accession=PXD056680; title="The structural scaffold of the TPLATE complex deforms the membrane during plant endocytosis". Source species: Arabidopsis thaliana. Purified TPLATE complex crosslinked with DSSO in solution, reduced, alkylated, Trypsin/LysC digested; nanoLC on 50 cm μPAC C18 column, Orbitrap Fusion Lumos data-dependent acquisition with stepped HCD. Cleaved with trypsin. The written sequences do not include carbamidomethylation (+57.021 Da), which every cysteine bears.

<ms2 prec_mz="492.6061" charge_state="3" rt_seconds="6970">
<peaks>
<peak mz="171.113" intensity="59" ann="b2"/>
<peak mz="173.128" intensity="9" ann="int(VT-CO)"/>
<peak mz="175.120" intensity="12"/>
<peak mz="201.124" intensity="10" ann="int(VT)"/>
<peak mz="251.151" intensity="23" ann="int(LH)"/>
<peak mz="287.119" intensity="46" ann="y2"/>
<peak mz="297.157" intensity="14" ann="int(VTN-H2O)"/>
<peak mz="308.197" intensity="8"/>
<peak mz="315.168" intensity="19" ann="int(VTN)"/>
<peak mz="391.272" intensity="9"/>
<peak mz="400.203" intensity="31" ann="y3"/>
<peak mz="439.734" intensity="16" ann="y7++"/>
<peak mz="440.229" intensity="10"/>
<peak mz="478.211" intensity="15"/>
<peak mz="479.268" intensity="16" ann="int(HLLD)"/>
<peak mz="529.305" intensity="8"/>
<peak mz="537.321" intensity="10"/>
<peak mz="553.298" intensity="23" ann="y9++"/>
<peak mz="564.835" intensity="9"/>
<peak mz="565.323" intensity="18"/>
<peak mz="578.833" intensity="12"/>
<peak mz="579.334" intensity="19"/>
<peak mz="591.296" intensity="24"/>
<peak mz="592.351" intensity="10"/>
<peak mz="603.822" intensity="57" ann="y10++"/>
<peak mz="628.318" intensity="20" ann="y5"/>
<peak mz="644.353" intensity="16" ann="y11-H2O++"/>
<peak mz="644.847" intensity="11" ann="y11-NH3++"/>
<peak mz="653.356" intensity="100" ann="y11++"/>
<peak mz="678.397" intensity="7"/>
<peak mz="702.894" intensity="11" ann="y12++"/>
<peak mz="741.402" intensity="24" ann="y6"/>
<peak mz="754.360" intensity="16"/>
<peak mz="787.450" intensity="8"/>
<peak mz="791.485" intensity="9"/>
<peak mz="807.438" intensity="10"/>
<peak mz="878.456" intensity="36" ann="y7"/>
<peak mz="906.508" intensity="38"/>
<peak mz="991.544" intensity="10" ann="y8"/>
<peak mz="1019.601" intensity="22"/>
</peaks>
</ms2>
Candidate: AVVTNLHLLDLHM [confident]
Elemental formula: C66H110N18O18S
Calculated mass: 1474.7966 Da
Matched intensity: 67%
Cleavages seen: 10 of 12
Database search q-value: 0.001
Observed mass: 1474.796 Da
Order not fixed by the main ion series: L9-D10, H12-M13